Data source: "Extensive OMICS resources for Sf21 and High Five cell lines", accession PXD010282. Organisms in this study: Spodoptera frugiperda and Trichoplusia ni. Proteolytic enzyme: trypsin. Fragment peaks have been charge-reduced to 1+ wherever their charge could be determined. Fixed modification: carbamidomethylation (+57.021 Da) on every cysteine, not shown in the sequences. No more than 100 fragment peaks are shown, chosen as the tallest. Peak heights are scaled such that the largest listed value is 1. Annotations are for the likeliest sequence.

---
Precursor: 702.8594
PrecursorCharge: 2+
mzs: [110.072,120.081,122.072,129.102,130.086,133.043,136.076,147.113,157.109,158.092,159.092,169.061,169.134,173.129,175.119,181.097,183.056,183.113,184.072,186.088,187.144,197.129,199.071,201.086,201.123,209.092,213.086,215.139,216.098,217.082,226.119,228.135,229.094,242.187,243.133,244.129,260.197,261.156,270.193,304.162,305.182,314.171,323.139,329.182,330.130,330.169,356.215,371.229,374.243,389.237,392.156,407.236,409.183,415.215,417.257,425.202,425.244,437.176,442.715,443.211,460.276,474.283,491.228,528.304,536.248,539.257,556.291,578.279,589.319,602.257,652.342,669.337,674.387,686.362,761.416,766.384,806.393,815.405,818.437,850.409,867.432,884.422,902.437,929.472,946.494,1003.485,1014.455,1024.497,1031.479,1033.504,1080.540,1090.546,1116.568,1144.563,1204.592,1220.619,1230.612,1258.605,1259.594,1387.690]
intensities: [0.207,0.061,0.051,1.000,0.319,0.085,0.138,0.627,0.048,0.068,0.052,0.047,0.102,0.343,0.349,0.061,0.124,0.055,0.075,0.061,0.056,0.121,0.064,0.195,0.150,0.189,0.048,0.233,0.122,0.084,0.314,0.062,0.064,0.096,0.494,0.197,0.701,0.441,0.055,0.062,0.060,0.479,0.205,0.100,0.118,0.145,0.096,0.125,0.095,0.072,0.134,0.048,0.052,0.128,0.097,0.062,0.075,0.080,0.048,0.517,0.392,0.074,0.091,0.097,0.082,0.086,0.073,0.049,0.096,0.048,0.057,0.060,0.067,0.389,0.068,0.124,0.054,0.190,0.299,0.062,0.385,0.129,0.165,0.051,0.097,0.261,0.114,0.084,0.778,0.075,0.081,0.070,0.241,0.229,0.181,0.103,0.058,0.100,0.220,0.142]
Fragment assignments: 147.113 [y1 +K], 261.156 [y2 +N], 374.243 [y3 +L], 270.193 [b2 +RL], 417.257 [b3 +F], 474.283 [b4 +G], 686.362 [b6 +PD], 815.405 [b7 +E], 902.437 [b8 +S], 1031.479 [b9 +E], 1144.563 [b10 +L], 1258.605 [b11 +N], 129.102 [y1-H2O], 130.086 [y1-NH3], 244.129 [y2-NH3], 409.183 [y7-NH3++], 669.337 [b6-NH3], 884.422 [b8-H2O], 442.715 [b8-H2O++], 443.211 [b8-NH3++], 1014.455 [b9-NH3], 1003.485 [a9], 1116.568 [a10], 1230.612 [a11], 330.169 [SEL internal], 120.081 [immonium F]
Proposed peptide: RLFGPDESELNK, probability 0.99
Modifications: none | Error: -0.2 ppm | Intensity explained: 39% | Bonds covered: 9 of 11 | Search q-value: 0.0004